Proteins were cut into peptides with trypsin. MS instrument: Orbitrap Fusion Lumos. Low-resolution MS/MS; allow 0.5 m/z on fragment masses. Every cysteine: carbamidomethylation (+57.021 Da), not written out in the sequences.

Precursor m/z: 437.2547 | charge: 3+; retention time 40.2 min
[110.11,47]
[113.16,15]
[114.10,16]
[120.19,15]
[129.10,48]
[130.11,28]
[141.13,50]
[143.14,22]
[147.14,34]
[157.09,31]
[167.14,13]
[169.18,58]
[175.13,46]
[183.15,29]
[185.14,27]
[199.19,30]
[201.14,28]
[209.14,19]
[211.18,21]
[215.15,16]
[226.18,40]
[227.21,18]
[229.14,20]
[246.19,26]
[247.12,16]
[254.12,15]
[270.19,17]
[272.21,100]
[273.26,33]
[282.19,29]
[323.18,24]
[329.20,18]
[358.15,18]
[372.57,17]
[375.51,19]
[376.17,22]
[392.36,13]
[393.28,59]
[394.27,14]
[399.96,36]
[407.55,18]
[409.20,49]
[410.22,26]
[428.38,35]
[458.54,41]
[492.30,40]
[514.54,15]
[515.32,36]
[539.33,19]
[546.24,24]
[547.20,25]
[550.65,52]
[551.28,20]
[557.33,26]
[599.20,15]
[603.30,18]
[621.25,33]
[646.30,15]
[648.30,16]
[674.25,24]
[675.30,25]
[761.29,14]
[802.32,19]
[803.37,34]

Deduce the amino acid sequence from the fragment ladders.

Charge 3+ and m/z 437.2547 put the neutral mass of the precursor at 1308.742 Da.

The y series goes from the C-terminus, and its starting value is water plus a proton (19.018):
y1 175.13: +156.11 = R
y2 272.21: +97.08 = P
y3 409.20: +136.99 = H
y4 546.24: +137.04 = H
y5 674.25: +128.01 = K/Q
y6 802.32: +128.07 = K/Q
Gap between the last y ion and the whole peptide (MH+): 507.43 = unidentified residues

b ladder from the N-terminus, baseline proton = 1.007:
b2 211.18: +210.17 = a mass that would fit L/I + P
b3 282.19: +71.01 = A

Joining the ladders at b 282.19 and y 802.32: 226.25 = a mass that would fit E + P, or L/I + L/I

Combined: [gap 210.17]A[gap 226.25](K/Q)(K/Q)HHPR. These steps give only the mass of each gap.

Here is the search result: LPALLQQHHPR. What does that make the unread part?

- LP: calculated 210.137, observed 210.17
- LL: calculated 226.168, observed 226.25
Total: 1308.741 Da calculated, 1308.742 Da from the precursor.

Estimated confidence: 0.99
Identified fragments:
immonium H: 110.11
y1-18: 157.09
y1: 175.13
a2: 183.15
b2: 211.18
a3 or y2-18: 254.12
y2: 272.21
b3: 282.19
y10^3: 399.96
y3: 409.20
y7^2: 458.54
y4: 546.24
y9^2: 550.65
y10^2: 599.20
y5: 674.25
y6: 802.32